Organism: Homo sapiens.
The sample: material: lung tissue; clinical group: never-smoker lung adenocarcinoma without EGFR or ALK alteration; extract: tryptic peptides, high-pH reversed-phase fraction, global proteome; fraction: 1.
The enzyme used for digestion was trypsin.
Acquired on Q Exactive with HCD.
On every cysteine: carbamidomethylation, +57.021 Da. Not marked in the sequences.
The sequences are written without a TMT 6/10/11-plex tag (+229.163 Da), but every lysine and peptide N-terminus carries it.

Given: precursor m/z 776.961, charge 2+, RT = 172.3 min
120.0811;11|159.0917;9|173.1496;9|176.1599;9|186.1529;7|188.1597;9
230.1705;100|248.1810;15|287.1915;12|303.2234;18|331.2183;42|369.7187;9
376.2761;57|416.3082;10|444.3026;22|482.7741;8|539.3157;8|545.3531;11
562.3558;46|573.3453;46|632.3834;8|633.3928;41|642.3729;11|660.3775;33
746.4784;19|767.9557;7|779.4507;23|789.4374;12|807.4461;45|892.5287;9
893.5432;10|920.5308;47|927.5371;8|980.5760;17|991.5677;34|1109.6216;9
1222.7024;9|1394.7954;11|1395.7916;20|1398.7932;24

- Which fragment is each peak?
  {"y1 +K": 376.2761, "y2 +W": 562.3558, "y3 +A": 633.3928, "y4 +L": 746.4784, "y5 +F": 893.5432, "y6 +S": 980.5760, "y7 +E": 1109.6216, "y8 +L": 1222.7024, "b1 +T": 331.2183, "b2 +L": 444.3026, "b3 +E": 573.3453, "b4 +S": 660.3775, "b5 +F": 807.4461, "b6 +L": 920.5308, "b7 +A": 991.5677, "b4-H2O": 642.3729, "b5-H2O": 789.4374, "a1": 303.2234, "a2": 416.3082, "a3": 545.3531, "a4": 632.3834, "a5": 779.4507, "precursor-H2O 2+": 767.9557, "Imm-F": 120.0811, "Imm-W": 159.0917, "whole tag": 230.1705}

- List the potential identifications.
  TLESFLAWK
Reliability: confident

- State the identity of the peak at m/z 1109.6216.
  m/z 1109.6216 is assigned as y7, that is, the last 7 residues (ESFLAWK), charge 1+.

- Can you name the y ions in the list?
  y1, y2, y3, y4, y5, y6, y7 and y8.